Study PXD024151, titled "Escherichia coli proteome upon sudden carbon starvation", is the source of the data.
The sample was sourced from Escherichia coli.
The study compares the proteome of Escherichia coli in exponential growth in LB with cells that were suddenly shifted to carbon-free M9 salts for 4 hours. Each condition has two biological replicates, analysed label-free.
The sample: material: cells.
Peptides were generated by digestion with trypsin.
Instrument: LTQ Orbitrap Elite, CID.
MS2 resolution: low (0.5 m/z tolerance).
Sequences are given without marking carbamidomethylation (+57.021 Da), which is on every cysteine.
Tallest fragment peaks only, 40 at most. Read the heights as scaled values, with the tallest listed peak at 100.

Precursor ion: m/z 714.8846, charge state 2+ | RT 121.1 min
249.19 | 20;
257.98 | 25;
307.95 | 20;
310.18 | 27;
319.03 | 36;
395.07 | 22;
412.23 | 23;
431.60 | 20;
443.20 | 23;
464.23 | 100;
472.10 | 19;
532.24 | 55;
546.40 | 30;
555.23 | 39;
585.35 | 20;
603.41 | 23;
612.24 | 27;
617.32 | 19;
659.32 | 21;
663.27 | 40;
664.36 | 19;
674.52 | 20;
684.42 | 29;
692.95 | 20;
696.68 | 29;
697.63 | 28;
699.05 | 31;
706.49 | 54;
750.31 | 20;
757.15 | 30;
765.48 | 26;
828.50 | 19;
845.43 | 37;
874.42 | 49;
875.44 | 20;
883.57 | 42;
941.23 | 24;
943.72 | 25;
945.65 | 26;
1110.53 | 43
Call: (-17.03)-QAVCIGSALNITAK (90%)
Explained intensity: 28% | Bonds covered: 6 of 13 | Protein match: Outer membrane lipoprotein RcsF (rcsF, P69411) | Order not shown by the fragments: Q1-I5, N10-I11, T12-K14
Marked peaks:
- 319.03: y3
- 546.40: y5
- 659.32: y6
- 874.42: y9
- 555.23: b5
- 612.24: b6
- 699.05: b7
- 883.57: b9
- 1110.53: b11
- 875.44: y9 iso1